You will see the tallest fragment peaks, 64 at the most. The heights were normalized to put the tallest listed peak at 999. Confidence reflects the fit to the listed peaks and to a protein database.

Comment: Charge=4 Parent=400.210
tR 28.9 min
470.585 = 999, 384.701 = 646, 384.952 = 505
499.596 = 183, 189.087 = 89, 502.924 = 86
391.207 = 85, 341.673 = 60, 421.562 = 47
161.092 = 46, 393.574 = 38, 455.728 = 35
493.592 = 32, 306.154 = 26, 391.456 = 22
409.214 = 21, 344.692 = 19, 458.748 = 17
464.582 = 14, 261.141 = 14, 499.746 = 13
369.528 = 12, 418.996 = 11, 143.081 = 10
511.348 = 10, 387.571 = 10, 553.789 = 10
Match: TSFRPVEVAGQHGGR - 0.99
Chemical formula: C68H108N24O21
Monoisotopic mass: 1596.8121 Da
Intensity explained: 54%
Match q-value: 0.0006
Neutral mass: 1596.811 Da
Fragment matches: y13+++ (470.585), y14+++ (499.596), b2 (189.087), y8++ (391.207), y7++ (341.673), y12+++ (421.562), a2 (161.092), y9++ (455.728), y6++ (306.154), b7++ (409.214), b6++ (344.692), b8++ (458.748), y8+++ (261.141), y11+++ (369.528), y11++ (553.789)

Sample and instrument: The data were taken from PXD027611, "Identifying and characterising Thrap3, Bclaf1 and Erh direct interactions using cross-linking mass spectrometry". Sample origin: Mus musculus. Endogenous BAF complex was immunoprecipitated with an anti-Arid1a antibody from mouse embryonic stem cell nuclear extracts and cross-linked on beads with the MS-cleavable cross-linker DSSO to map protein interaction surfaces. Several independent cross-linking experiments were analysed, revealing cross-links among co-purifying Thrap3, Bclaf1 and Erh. Experimental condition: strain: mouse embryonic stem cells; material: nuclear extract; treatment: DSSO cross-linking; extract: anti-ARID1A immunoprecipitation, high-pH reversed-phase fractionated. The protease here was trypsin. Spectra were recorded on Orbitrap Fusion Lumos using CID fragmentation.